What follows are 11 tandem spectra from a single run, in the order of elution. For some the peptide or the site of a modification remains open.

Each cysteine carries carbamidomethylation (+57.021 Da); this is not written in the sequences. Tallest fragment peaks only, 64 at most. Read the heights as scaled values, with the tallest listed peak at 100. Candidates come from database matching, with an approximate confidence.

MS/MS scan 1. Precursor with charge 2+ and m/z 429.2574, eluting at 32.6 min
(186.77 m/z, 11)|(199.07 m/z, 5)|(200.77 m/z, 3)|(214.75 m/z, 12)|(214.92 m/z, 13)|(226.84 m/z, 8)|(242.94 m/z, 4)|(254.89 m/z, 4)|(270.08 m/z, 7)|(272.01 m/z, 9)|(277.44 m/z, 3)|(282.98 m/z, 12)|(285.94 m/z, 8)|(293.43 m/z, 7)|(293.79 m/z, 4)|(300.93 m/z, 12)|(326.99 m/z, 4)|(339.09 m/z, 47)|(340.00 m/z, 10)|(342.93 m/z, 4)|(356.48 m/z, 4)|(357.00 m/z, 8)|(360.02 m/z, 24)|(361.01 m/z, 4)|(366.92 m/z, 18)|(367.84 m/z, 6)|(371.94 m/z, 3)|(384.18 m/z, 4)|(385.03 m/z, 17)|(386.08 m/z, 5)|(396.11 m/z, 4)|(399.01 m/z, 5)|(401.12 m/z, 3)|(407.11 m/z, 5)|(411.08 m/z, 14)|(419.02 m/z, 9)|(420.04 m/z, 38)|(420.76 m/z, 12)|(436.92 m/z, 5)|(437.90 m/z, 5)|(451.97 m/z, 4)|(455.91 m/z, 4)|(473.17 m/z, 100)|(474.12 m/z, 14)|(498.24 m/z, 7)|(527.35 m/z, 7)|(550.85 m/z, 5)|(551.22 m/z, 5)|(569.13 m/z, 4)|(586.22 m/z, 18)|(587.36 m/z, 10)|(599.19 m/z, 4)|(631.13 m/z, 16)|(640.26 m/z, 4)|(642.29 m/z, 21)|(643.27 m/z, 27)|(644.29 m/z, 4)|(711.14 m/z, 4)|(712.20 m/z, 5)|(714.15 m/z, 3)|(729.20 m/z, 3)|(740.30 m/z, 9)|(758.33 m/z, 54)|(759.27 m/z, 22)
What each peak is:
mz,ion
214.92,b2
254.89,b3-NH3
272.01,b3
360.02,y4
361.01,y4 13C
385.03,b4
386.08,b4 13C
420.04,parent-H2O++
473.17,y5
474.12,y5 13C
498.24,b5
551.22,b6-H2O
569.13,b6
586.22,y6
640.26,b7
643.27,y7
644.29,y7 13C
740.30,y8-H2O
758.33,y8
759.27,y8 13C
Proposed peptide: VN[Deamidated]GIIAAAK
Posterior probability: 99%
Alternative assignments: none found

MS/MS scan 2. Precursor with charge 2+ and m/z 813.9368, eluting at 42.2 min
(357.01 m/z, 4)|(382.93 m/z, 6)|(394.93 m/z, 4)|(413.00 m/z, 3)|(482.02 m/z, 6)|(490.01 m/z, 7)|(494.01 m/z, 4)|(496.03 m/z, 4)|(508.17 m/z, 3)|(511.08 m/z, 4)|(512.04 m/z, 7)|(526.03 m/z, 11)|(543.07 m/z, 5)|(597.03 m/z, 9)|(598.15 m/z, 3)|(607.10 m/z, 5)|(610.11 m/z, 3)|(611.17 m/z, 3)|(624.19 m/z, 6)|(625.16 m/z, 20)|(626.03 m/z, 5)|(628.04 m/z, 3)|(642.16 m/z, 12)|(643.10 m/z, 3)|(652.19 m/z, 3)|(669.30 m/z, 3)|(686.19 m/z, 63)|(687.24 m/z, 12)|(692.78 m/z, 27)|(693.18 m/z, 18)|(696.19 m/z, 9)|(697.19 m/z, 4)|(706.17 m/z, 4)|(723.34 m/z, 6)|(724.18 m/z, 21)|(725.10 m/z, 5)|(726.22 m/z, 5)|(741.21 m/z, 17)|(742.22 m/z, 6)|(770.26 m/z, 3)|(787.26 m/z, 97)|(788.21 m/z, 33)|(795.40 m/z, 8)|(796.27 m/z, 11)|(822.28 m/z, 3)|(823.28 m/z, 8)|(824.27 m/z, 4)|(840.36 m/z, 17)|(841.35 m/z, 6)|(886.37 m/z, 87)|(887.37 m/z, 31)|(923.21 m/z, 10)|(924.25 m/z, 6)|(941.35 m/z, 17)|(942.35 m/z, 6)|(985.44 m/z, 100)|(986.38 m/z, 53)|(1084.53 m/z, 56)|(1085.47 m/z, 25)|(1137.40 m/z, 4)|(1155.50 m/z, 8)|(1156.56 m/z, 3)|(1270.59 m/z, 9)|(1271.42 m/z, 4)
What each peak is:
mz,ion
357.01,b3
490.01,y4
526.03,b5-NH3
543.07,b5
624.19,b6-H2O
625.16,b6-NH3
626.03,b6-NH3 13C
642.16,b6
643.10,b6 13C
669.30,y6-NH3
686.19,y6
687.24,y6 13C
692.78,y13++
723.34,b7-H2O
724.18,b7-NH3
725.10,b7-NH3 13C
741.21,b7
742.22,b7 13C
770.26,y7-NH3
787.26,y7
788.21,y7 13C
822.28,b8-H2O
823.28,b8-NH3
824.27,b8-NH3 13C
840.36,b8
841.35,b8 13C
886.37,y8
887.37,y8 13C
941.35,b9
942.35,b9 13C
985.44,y9
986.38,y9 13C
1084.53,y10
1085.47,y10 13C
1137.40,b11
1155.50,y11
1156.56,y11 13C
1270.59,y12
1271.42,y12 13C
Proposed peptide: LENN[Deamidated]AVVVTPVNQTK
Posterior probability: 80%
Alternative assignments: LEN[Deamidated]NAVVVTPVNQTK, 15%
Positional isomers that this scan does not fully resolve.

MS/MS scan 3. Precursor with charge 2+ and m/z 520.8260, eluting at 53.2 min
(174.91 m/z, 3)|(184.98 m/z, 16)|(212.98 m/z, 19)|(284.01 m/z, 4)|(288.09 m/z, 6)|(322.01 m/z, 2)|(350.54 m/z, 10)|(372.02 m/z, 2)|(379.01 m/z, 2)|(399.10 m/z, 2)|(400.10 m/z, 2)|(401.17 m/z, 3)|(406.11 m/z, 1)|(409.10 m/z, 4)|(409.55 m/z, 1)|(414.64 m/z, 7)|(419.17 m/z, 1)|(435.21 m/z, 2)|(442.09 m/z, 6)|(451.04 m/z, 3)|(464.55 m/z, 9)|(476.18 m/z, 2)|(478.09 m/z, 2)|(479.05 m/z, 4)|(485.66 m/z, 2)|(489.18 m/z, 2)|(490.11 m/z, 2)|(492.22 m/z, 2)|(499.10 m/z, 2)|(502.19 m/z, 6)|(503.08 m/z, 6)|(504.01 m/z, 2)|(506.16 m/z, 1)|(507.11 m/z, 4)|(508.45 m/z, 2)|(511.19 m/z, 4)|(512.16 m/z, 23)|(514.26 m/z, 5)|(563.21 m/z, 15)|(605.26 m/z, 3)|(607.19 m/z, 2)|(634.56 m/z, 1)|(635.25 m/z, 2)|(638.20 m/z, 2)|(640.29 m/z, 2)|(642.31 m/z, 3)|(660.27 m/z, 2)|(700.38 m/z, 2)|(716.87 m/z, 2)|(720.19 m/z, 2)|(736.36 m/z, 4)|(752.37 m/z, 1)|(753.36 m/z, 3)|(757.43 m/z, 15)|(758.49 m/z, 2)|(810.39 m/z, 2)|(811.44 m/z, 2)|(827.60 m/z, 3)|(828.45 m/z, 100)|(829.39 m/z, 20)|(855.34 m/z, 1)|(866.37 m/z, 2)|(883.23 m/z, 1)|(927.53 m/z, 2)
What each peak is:
mz,ion
174.91,y1
184.98,a2
212.98,b2
284.01,b3
288.09,y2
399.10,b4
401.17,y3
414.64,y7++
464.55,y8++
514.26,y4
642.31,y5
736.36,b7-NH3
753.36,b7
757.43,y6
758.49,y6 13C
828.45,y7
829.39,y7 13C
927.53,y8
Proposed peptide: IVAN[Deamidated]QLIIR
Posterior probability: 98%
Alternative assignments: none found

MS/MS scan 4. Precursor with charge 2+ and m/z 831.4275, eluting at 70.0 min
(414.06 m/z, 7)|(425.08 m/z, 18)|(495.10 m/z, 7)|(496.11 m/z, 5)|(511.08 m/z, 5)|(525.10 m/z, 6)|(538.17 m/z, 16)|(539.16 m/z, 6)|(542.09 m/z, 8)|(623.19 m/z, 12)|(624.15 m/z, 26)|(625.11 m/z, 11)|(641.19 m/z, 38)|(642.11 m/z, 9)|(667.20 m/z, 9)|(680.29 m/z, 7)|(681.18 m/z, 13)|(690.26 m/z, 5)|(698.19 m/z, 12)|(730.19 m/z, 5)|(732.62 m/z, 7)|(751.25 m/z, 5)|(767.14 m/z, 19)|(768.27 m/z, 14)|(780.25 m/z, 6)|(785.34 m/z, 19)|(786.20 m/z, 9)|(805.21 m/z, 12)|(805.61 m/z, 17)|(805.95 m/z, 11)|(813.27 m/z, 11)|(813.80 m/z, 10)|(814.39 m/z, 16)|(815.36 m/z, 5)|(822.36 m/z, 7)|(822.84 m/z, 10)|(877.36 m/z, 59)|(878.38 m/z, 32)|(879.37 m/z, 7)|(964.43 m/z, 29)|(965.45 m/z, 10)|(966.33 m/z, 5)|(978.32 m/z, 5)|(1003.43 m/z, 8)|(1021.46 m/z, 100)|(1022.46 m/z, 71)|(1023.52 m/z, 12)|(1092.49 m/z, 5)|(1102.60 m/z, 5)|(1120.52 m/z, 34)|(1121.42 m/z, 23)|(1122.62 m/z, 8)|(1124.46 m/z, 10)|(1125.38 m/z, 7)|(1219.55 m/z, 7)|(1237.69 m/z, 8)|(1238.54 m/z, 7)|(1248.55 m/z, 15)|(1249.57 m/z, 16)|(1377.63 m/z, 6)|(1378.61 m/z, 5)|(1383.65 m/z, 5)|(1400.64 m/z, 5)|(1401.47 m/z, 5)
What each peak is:
mz,ion
414.06,b4
425.08,y3
511.08,y9++
525.10,b5-NH3
538.17,y4
539.16,y4 13C
542.09,b5
623.19,b6-H2O
624.15,b6-NH3
625.11,b6-NH3 13C
641.19,b6
642.11,b6 13C
667.20,y5
681.18,b7-NH3
698.19,b7
780.25,y6
785.34,b8
786.20,b8 13C
822.36,parent-H2O++
877.36,y7
878.38,y7 13C
964.43,y8
965.45,y8 13C
978.32,b10-NH3
1003.43,y9-H2O
1021.46,y9
1022.46,y9 13C
1102.60,y10-H2O
1120.52,y10
1121.42,y10 13C
1124.46,b11
1125.38,b11 13C
1219.55,b12-H2O
1248.55,y11
1377.63,y12
1378.61,y12 13C
1383.65,b13-NH3
1400.64,b13
1401.47,b13 13C
Proposed peptide: GNIEQVGSPLELYSR
Posterior probability: 99%
Alternative assignments: none found

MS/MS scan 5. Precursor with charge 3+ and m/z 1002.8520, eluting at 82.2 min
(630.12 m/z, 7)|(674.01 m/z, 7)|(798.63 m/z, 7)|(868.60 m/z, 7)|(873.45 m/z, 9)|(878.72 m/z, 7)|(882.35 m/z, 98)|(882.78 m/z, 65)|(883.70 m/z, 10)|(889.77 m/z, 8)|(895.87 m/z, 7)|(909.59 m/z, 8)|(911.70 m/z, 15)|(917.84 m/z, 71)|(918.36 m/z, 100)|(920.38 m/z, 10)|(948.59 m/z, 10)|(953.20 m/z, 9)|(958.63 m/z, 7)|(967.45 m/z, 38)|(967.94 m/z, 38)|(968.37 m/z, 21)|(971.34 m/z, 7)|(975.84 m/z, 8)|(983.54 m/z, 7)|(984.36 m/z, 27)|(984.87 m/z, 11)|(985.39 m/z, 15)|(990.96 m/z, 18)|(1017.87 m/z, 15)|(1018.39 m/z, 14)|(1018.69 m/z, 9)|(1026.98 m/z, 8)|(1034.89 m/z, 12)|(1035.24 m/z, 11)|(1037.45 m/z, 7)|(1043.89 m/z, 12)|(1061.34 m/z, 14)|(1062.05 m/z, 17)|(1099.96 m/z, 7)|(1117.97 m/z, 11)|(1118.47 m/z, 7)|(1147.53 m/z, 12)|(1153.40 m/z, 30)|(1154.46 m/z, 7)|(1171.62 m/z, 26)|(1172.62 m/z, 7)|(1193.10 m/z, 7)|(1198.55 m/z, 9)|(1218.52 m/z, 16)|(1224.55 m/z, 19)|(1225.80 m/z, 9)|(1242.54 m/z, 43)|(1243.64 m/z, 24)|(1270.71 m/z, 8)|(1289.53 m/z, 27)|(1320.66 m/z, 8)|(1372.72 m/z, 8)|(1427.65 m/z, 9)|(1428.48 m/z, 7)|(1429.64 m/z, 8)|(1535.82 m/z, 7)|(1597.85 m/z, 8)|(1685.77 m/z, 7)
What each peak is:
mz,ion
798.63,y16++
873.45,y18-H2O++
882.35,y18++
918.36,y19++
958.63,y20-H2O++
967.94,y20++
971.34,b10
990.96,b21++
1018.39,y21++
1026.98,b22++
1061.34,y22++
1171.62,b12
1172.62,b12 13C
1224.55,b13-H2O
1242.54,b13
1243.64,b13 13C
1427.65,y14
1428.48,y14 13C
Proposed peptide: LISEAADALSTVAPAPATDGEALSISQAAHK isolated at M+1
Posterior probability: 90%
Alternative assignments: none found

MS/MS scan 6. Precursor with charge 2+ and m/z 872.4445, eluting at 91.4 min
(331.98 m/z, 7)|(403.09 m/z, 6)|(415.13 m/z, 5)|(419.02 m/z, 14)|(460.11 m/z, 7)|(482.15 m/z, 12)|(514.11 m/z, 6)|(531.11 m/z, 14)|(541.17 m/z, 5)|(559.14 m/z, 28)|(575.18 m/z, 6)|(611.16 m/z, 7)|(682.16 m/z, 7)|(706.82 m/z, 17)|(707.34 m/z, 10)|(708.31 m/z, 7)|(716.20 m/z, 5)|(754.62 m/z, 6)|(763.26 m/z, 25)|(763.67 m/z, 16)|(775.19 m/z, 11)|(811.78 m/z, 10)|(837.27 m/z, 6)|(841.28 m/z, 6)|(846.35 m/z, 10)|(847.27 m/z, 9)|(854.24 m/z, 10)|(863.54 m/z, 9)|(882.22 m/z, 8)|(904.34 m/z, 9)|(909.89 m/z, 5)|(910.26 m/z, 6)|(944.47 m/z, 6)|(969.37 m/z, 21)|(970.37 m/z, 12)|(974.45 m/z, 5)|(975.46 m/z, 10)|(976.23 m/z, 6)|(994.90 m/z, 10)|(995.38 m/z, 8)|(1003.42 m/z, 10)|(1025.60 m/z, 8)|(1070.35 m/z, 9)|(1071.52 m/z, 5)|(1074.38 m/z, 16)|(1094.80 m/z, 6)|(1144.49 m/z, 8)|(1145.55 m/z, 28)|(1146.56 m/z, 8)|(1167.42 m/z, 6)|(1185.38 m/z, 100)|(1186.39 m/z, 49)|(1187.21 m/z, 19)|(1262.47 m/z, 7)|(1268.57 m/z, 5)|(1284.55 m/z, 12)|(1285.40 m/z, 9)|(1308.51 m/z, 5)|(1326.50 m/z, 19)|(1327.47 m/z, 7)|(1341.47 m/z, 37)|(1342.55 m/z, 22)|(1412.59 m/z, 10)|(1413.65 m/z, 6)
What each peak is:
mz,ion
331.98,b3
403.09,b4
460.11,b5
482.15,y4
531.11,a6
541.17,b6-H2O
559.14,b6
611.16,y5
682.16,y6
706.82,y14++
763.26,y15++
775.19,b8
863.54,parent-H2O++
882.22,y8
969.37,y9
970.37,y9 13C
1070.35,y10
1071.52,y10 13C
1167.42,y11-H2O
1185.38,y11
1186.39,y11 13C
1262.47,b13
1284.55,y12
1285.40,y12 13C
1341.47,y13
1342.55,y13 13C
1412.59,y14
1413.65,y14 13C
Proposed peptide: AFLAGVN[Deamidated]TSSLAETFSK
Posterior probability: 95%
Alternative assignments: none found

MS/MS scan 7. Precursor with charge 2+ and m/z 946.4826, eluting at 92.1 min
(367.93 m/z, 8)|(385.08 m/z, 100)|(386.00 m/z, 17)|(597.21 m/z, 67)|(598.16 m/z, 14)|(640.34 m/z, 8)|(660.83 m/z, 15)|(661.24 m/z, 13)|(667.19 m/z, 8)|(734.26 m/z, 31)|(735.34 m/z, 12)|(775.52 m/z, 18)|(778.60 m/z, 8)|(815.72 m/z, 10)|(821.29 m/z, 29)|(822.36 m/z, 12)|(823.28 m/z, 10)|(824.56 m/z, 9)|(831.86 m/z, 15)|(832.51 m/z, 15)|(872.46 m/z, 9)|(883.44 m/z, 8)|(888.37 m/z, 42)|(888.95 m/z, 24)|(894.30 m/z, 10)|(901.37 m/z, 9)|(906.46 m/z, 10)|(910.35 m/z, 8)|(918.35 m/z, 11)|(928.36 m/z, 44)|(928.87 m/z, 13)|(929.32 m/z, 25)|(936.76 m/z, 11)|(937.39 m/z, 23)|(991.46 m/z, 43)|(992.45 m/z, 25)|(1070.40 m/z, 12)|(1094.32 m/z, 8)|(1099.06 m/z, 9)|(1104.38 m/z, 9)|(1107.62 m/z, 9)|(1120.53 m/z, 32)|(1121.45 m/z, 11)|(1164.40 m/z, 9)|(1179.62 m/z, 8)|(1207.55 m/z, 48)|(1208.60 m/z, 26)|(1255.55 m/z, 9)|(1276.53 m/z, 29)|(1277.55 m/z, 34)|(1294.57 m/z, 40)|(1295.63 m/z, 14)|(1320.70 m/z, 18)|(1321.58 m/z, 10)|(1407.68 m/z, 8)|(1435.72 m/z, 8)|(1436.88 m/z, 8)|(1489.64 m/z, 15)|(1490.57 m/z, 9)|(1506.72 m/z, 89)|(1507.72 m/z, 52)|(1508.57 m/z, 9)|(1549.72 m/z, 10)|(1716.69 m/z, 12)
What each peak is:
mz,ion
385.08,y3
386.00,y3 13C
597.21,y5
598.16,y5 13C
660.83,y12++
667.19,b6-NH3
734.26,y6
735.34,y6 13C
775.52,y14++
821.29,y7
822.36,y7 13C
831.86,y15++
883.44,b8-NH3
888.37,y16++
936.76,parent-H2O++
991.46,y9
992.45,y9 13C
1070.40,b10
1120.53,y10
1121.45,y10 13C
1207.55,y11
1208.60,y11 13C
1276.53,b12-H2O
1277.55,b12-NH3
1294.57,b12
1295.63,b12 13C
1320.70,y12
1321.58,y12 13C
1435.72,y13
1436.88,y13 13C
1489.64,b14-NH3
1490.57,b14-NH3 13C
1506.72,b14
1507.72,b14 13C
1549.72,y14
1716.69,b16
Proposed peptide: DLLNDLSEGLSHPDPIR isolated at M+1
Posterior probability: 99%
Alternative assignments: none found

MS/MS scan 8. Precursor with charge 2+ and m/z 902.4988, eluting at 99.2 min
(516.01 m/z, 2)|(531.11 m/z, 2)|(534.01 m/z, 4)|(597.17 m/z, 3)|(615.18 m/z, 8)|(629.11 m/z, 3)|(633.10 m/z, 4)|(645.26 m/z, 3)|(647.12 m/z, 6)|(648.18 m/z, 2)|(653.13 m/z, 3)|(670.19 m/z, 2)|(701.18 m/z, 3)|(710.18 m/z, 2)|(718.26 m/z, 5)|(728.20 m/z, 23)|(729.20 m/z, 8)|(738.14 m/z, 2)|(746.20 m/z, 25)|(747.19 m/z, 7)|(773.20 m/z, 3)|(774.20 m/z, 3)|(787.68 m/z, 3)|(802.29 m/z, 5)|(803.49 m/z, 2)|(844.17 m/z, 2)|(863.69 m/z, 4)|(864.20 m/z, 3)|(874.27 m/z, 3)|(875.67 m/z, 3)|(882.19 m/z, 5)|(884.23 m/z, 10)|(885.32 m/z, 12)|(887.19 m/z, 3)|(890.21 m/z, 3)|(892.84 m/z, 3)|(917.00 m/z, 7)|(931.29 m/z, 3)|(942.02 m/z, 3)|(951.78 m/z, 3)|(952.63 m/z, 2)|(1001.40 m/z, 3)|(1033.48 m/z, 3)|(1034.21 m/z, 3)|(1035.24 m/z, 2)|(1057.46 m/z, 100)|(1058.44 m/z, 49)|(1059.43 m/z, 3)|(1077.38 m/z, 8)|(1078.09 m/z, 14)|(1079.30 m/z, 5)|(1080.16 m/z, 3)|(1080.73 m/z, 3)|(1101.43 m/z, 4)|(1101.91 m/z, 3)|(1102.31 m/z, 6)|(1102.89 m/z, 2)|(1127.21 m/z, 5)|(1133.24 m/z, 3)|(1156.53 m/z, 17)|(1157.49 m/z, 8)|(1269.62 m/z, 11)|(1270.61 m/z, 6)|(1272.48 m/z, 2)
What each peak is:
mz,ion
516.01,b5-H2O
531.11,y5
629.11,b6-H2O
647.12,b6
648.18,b6 13C
718.26,a7
728.20,b7-H2O
729.20,b7-H2O 13C
746.20,b7
747.19,b7 13C
802.29,y8
803.49,y8 13C
1001.40,b10
1057.46,y11
1156.53,y12
1157.49,y12 13C
1269.62,y13
1270.61,y13 13C
1272.48,b13
Proposed peptide: MMTGILVPSAGTLSVLGR isolated at M+1
Posterior probability: 75%
Alternative assignments: none found

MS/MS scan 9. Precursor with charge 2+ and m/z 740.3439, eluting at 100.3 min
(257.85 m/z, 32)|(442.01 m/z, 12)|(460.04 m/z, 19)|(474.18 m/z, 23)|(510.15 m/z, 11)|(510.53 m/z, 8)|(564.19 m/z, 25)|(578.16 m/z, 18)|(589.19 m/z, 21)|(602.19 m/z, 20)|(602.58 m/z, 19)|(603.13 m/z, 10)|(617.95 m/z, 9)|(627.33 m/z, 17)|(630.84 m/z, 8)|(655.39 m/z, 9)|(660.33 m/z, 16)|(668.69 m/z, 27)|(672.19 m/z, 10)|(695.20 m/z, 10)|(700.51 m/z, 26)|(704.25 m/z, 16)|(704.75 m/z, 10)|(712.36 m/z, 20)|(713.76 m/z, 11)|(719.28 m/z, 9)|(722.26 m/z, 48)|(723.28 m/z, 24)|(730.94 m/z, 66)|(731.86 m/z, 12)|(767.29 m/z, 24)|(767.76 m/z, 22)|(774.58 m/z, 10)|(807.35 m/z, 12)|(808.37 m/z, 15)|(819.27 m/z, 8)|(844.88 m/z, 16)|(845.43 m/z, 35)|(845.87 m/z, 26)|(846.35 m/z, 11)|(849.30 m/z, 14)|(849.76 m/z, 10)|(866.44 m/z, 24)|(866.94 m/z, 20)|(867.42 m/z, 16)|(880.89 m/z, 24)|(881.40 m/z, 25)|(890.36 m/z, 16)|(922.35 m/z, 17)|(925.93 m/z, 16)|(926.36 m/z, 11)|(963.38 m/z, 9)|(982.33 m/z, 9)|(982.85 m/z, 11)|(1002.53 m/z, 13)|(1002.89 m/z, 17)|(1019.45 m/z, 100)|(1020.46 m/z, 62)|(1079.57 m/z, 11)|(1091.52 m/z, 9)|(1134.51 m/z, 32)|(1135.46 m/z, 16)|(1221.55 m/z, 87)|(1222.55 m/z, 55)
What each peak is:
mz,ion
257.85,b2
442.01,b4-H2O
460.04,b4
474.18,y3
510.15,y8++
589.19,y4
660.33,y5
672.19,b6
704.25,y11++
730.94,parent-H2O++
807.35,y6
819.27,b7
890.36,b8
922.35,y7
1019.45,y8
1020.46,y8 13C
1134.51,y9
1135.46,y9 13C
1221.55,y10
1222.55,y10 13C
Proposed peptide: AWSDPDFADWLR isolated at M+1
Posterior probability: 90%
Alternative assignments: none found

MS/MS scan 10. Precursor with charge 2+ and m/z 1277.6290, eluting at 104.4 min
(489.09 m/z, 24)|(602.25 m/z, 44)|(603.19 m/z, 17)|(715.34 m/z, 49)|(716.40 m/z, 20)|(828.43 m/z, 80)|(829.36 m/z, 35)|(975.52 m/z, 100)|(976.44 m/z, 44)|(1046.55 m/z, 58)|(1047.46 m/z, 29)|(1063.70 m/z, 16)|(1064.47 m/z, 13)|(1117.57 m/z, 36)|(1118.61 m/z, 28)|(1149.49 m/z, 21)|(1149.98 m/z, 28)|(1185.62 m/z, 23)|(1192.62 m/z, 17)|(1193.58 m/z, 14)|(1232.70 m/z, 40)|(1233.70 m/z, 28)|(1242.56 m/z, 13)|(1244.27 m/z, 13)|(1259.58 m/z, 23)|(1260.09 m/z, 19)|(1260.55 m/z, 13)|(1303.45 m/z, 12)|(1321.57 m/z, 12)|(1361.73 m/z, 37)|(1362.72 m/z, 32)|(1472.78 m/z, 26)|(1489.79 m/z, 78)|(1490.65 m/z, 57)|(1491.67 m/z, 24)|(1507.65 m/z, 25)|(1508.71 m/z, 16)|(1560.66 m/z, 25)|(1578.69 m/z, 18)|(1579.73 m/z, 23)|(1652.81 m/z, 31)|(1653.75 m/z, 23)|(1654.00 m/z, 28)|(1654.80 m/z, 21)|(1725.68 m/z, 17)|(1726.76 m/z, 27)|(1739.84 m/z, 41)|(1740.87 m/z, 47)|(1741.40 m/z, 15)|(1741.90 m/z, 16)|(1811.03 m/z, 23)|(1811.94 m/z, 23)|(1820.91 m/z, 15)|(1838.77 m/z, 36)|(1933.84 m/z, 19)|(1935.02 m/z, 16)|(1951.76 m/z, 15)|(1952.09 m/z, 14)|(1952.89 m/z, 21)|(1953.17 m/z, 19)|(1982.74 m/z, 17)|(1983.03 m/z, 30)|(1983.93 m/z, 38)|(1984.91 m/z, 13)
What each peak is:
mz,ion
489.09,y4
602.25,y5
603.19,y5 13C
715.34,y6
716.40,y6 13C
828.43,y7
829.36,y7 13C
975.52,y8
976.44,y8 13C
1046.55,y9
1047.46,y9 13C
1064.47,b11
1117.57,y10
1118.61,y10 13C
1149.98,y21++
1192.62,b12
1193.58,b12 13C
1232.70,y11
1233.70,y11 13C
1303.45,b13-H2O
1321.57,b13
1361.73,y12
1362.72,y12 13C
1472.78,y13-NH3
1489.79,y13
1490.65,y13 13C
1507.65,b15
1508.71,b15 13C
1560.66,b16-H2O
1578.69,b16
1652.81,y14
1653.75,y14 13C
1725.68,b17
1739.84,y15
1740.87,y15 13C
1838.77,b18
1933.84,b19-H2O
1935.02,b19-H2O 13C
1951.76,b19
1983.03,y18
1983.93,y18 13C
Proposed peptide: AIASVEGDASYQEDAAFLLLDQAR isolated at M+1
Posterior probability: 99%
Alternative assignments: none found

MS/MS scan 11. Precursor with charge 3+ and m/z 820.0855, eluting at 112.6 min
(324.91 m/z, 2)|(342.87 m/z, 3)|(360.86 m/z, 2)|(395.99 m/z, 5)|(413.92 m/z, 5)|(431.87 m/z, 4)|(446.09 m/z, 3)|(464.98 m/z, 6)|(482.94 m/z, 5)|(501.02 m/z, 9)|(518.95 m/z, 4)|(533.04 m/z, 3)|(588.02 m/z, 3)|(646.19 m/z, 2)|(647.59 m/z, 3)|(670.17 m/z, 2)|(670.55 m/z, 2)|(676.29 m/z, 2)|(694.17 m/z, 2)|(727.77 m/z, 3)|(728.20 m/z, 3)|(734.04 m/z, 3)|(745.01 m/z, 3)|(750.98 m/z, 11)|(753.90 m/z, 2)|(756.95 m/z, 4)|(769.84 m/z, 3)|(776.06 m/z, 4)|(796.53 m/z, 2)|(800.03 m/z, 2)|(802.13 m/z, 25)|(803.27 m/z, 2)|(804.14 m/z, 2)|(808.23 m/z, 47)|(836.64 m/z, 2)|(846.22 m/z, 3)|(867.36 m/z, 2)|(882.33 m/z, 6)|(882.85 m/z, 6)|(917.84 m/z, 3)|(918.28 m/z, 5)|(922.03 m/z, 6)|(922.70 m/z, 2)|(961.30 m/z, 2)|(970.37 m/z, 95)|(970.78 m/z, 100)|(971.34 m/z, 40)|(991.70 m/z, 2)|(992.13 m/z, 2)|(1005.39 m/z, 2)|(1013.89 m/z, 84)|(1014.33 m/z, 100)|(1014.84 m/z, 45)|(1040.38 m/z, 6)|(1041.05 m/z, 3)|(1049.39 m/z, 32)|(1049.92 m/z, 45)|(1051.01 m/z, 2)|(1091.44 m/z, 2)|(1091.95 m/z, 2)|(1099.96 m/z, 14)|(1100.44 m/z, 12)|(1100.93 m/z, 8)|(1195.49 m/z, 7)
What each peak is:
mz,ion
882.33,b10-H2O
922.03,y17++
970.78,y18++
1014.33,y19++
1049.92,y20++
1099.96,y21++
Proposed peptide: NGSTASPGDIVVALVDDEEATLKR isolated at M+1
Posterior probability: 80%
Alternative assignments: N[Deamidated]GSTASPGDIVVALVDDEEATLKR, 10%
Deamidation and a 13C precursor both add about 1 Da.

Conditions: The specimen is from Rhizobium cf. leguminosarum. Conditions of this sample: material: whole cell lysate; treatment: sulfoquinovose. Digest: trypsin. MS2 spectra: CID, acquired on LTQ Orbitrap Elite. Fragment tolerance: 0.5 m/z.